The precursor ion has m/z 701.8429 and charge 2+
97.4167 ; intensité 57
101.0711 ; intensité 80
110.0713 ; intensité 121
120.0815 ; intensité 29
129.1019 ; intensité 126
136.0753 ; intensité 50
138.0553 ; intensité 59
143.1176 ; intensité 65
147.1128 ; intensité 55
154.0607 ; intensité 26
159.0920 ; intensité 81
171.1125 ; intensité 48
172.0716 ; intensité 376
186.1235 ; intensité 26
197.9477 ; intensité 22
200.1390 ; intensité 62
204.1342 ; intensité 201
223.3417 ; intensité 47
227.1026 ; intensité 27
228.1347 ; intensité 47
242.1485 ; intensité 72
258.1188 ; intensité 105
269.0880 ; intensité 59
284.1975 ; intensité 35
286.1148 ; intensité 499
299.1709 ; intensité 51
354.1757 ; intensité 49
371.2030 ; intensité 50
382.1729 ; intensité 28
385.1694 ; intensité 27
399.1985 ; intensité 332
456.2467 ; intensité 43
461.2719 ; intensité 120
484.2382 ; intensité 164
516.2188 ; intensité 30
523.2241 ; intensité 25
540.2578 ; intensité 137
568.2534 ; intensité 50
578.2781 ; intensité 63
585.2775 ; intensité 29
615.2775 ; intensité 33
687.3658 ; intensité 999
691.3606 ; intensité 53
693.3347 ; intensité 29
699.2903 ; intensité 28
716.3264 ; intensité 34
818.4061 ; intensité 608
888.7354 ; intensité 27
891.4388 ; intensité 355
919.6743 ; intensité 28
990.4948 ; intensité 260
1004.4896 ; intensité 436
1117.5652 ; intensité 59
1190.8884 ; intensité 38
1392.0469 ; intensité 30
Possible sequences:
#1 NGNLWMPESAVGK | 0.99
PTMs: none; Molecular formula: C61H95N17O19S; Calculated monoisotopic mass: 1401.6711 Da; Error: +0.1 ppm; Matched intensity: 72%; Bonds covered: 8 of 12; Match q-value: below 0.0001; Protein: Copper resistance protein CopC/CopD (NVIE_014310, A0A060HR63); Residues: 768-780; Protein's organism: Nitrososphaera viennensis; Precursor neutral mass: 1401.671 Da; Order not fixed by the main ion series: N1-G2, P7-E8, S9-V11
Fragment ions:
97.4167 ; intensité 57 "unassigned"
101.0711 ; intensité 80 "unassigned"
110.0713 ; intensité 121 "unassigned"
120.0815 ; intensité 29 "unassigned"
129.1019 ; intensité 126 "y1-H2O"
136.0753 ; intensité 50 "unassigned"
138.0553 ; intensité 59 "unassigned"
143.1176 ; intensité 65 "int AV-CO"
147.1128 ; intensité 55 "y1"
154.0607 ; intensité 26 "b2-H2O"
159.0920 ; intensité 81 "Imm-W"
171.1125 ; intensité 48 "int AV"
172.0716 ; intensité 376 "b2"
186.1235 ; intensité 26 "y2-H2O"
197.9477 ; intensité 22 "unassigned"
200.1390 ; intensité 62 "int NL-CO"
204.1342 ; intensité 201 "y2"
223.3417 ; intensité 47 "unassigned"
227.1026 ; intensité 27 "int PE"
228.1347 ; intensité 47 "int NL"
242.1485 ; intensité 72 "unassigned"
258.1188 ; intensité 105 "a3"
269.0880 ; intensité 59 "b3-NH3"
284.1975 ; intensité 35 "unassigned"
286.1148 ; intensité 499 "b3"
299.1709 ; intensité 51 "unassigned"
354.1757 ; intensité 49 "unassigned"
371.2030 ; intensité 50 "a4"
382.1729 ; intensité 28 "b4-NH3"
385.1694 ; intensité 27 "int PESA"
399.1985 ; intensité 332 "b4"
456.2467 ; intensité 43 "unassigned"
461.2719 ; intensité 120 "y5"
484.2382 ; intensité 164 "int PESAV"
516.2188 ; intensité 30 "unassigned"
523.2241 ; intensité 25 "unassigned"
540.2578 ; intensité 137 "unassigned"
568.2534 ; intensité 50 "b5-NH3"
578.2781 ; intensité 63 "unassigned"
585.2775 ; intensité 29 "b5"
615.2775 ; intensité 33 "unassigned"
687.3658 ; intensité 999 "y7"
691.3606 ; intensité 53 "unassigned"
693.3347 ; intensité 29 "parent-NH3 2+"
699.2903 ; intensité 28 "b6-NH3"
716.3264 ; intensité 34 "unassigned"
818.4061 ; intensité 608 "y8"
888.7354 ; intensité 27 "unassigned"
891.4388 ; intensité 355 "unassigned"
919.6743 ; intensité 28 "unassigned"
990.4948 ; intensité 260 "unassigned"
1004.4896 ; intensité 436 "y9"
1117.5652 ; intensité 59 "y10"
1190.8884 ; intensité 38 "unassigned"
1392.0469 ; intensité 30 "unassigned"

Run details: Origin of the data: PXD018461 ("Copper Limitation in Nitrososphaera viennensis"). The analysed material came from Nitrososphaera viennensis EN76. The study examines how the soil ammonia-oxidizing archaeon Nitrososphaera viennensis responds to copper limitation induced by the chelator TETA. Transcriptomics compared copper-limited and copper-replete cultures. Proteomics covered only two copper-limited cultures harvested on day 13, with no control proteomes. Conditions of this sample: strain: EN76; material: cells; treatment: copper limitation (TETA chelator); time: 13 days; extract: TRIzol protein extract. Digestion was done with trypsin. Note that the instrument was Q Exactive Plus. Charge deconvolution was applied to those fragments whose charge was readable.